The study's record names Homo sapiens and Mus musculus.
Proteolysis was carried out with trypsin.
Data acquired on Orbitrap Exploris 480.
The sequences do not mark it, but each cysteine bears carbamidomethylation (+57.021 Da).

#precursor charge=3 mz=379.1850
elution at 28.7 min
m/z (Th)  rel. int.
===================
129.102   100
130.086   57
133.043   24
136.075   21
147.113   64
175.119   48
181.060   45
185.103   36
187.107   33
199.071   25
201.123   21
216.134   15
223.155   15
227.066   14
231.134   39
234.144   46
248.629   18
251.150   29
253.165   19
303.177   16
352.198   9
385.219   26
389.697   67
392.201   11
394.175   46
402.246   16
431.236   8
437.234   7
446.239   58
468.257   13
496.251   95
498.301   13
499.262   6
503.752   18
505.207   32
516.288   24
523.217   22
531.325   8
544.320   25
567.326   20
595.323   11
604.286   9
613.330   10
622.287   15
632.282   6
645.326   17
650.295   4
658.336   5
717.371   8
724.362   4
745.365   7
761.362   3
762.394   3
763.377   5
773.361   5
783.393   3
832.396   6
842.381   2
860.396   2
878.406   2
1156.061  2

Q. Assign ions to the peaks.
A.
y1-H2O	129.102
y1-NH3	130.086
C(cam) immonium	133.043
y1	147.113
y2-H2O	216.134
b2-H2O	227.066
y2	234.144
b4-H2O 2+	248.629
int(DLR)	385.219
y6 2+	389.697
y3	394.175
y7-H2O 2+	437.234
y7 2+	446.239
b4-H2O	496.251
int(LRVE)	498.301
y8 2+	503.752
y4-H2O	505.207
y4	523.217
b5-H2O	595.323
b5	613.330
y5	622.287
b6-H2O	724.362
y6-NH3	761.362

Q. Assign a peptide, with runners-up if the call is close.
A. EDLRVECSK
Estimated probability: 0.99
Probable co-eluting peptide: HLTHENVQR (3+, m/z 378.53): y1 175.119, b2 251.150, y2 303.177, b3 352.198, y3 402.246, y4 516.288, y5 645.326